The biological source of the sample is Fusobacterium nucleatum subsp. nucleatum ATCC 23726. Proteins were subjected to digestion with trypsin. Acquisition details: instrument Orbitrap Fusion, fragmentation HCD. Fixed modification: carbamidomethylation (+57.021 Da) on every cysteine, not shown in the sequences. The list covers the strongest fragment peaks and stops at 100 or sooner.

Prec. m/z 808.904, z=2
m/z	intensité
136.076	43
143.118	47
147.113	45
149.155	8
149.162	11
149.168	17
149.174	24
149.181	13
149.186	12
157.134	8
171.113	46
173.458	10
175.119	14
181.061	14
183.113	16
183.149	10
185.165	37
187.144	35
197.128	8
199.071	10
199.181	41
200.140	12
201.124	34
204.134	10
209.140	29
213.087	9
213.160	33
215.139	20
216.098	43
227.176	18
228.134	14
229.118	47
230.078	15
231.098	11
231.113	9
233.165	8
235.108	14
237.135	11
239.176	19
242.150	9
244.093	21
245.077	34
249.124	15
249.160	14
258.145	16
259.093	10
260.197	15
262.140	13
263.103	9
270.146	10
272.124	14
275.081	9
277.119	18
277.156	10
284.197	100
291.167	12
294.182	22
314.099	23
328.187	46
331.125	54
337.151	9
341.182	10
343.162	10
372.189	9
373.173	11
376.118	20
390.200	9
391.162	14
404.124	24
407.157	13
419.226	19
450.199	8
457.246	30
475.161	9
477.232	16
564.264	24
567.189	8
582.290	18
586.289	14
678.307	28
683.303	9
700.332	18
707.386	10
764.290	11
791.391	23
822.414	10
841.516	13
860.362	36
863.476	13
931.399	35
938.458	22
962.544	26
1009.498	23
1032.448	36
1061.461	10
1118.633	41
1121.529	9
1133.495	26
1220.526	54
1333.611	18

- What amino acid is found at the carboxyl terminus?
  Lysine, i.e. K.

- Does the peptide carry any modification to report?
  None.

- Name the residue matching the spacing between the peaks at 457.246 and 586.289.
  That is a gap of 129.043, so it matches glutamate (E) (residue mass 129.043).

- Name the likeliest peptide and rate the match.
  GIIISTTACNEYFK
Confidence in the match: firm, 99%
Also possible: none

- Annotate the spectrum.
  - y1+, 147.11
- y2+, 294.18
- y3+, 457.25
- y4+, 586.29
- y5+, 700.33
- y6+, 860.36
- y7+, 931.40
- y8+, 1032.45
- y9+, 1133.50
- y10+, 1220.53
- y11+, 1333.61
- b2+, 171.11
- b3+, 284.20
- y2-NH3+, 277.16
- y5-NH3+, 683.30
- a2+, 143.12
- internal-CNE, 404.12
- internal-NEY, 407.16
- internal-ACNE, 475.16
- internal-CNEY, 567.19
- immonium Y, 136.08

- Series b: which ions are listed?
  b2 and b3.

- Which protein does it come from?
  Pyruvate, phosphate dikinase (ppdK, D5RDT8), residues 38 to 51.

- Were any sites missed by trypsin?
  Zero missed sites.

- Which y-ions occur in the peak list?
  y1, y2, y3, y4, y5, y6, y7, y8, y9, y10 and y11.